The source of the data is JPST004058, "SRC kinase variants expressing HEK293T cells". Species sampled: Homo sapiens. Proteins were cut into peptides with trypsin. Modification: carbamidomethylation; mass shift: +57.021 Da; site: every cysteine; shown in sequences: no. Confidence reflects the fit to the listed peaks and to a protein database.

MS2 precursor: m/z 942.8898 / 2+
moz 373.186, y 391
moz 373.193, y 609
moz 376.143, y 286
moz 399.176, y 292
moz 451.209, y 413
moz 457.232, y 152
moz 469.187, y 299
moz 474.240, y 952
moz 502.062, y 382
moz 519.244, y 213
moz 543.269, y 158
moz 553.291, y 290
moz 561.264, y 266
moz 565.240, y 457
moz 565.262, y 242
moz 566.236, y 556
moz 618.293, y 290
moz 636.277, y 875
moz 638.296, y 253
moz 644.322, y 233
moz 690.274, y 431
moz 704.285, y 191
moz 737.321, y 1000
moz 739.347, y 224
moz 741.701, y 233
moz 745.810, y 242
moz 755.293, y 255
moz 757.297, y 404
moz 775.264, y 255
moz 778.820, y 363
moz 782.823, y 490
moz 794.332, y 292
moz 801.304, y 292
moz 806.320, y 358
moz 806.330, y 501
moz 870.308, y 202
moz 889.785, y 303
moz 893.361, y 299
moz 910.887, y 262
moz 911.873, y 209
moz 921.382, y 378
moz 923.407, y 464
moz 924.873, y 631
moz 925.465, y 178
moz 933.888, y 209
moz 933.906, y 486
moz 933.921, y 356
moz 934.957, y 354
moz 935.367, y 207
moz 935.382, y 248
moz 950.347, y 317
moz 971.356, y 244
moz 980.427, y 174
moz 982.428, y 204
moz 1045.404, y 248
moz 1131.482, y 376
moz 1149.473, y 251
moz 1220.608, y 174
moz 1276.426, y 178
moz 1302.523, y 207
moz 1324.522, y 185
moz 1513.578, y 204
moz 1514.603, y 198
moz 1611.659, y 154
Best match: CIVTST(+79.97)YGWTANM(+15.99)ER (0.75); else CIVTS(+79.97)TYGWTANM(+15.99)ER (0.15); else CIVTSTY(+79.97)GWTANM(+15.99)ER (0.10)
Observed mass: 1883.765 Da
Assignments for the first candidate:
737.321	y6
474.240	b4
636.277	y5
373.193	b3
806.330	y13++
923.407	y7
565.240	y4
561.264	b5
910.887	parent-CH4SO++
933.888	parent-H2O++
1302.523	b11-H2O
980.427	y8
1611.659	y13